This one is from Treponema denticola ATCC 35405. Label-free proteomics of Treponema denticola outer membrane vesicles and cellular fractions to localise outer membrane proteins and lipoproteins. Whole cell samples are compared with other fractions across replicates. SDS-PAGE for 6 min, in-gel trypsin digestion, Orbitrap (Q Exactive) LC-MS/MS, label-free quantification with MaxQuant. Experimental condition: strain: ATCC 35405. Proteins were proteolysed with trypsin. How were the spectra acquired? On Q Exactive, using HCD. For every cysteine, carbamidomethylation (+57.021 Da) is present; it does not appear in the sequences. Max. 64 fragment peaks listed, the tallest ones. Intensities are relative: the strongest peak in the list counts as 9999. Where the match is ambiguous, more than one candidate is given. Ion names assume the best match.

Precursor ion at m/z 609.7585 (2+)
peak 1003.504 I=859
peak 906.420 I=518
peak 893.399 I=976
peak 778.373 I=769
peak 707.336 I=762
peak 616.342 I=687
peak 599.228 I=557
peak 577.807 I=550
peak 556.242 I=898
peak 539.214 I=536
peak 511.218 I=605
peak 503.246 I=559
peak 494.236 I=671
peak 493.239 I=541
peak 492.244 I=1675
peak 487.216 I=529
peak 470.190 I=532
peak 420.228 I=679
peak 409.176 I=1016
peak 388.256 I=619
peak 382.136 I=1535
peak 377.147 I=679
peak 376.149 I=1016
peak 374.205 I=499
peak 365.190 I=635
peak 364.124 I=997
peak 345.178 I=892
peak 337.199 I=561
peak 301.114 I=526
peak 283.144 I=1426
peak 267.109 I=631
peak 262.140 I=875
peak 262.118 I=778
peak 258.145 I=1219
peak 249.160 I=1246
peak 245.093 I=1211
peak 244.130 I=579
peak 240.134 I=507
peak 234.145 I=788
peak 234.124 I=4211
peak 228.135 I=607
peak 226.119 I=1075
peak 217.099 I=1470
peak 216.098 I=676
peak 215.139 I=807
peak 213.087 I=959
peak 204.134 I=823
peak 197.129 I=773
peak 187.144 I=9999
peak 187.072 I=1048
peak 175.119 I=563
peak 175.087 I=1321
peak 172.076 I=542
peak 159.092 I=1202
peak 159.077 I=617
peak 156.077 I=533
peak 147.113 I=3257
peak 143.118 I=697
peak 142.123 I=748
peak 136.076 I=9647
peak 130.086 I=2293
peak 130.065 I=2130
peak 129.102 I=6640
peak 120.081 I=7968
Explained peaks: 120.081 = imm(F) | 129.102 = y1-H2O+ | 130.086 = y1-NH3+ | 147.113 = y1+ | 234.124 = a2+ | 244.130 = y2-H2O+ | 245.093 = b2-NH3+ | 262.118 = b2+ | 262.140 = y2+ | 345.178 = y3-CH4SO+ | 377.147 = b3+ | 409.176 = y3+ | 492.244 = y4-CH4SO+ | 539.214 = y4-NH3+ | 556.242 = y4+ | 707.336 = y6-CH4SO+ | 778.373 = y7-CH4SO+ | 893.399 = y8-CH4SO+
Matches:
* NFDASQFM[Oxidation]DK, 99%
Mods: oxidation on M8
Calculated monoisotopic mass: 1217.5023 Da
Precursor mass error: +0.1 ppm
Intensity explained: 39%
Cleavages seen: 6 of 9
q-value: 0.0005
Organism: Treponema denticola
Order taken from the database: N1-F2, A4-Q6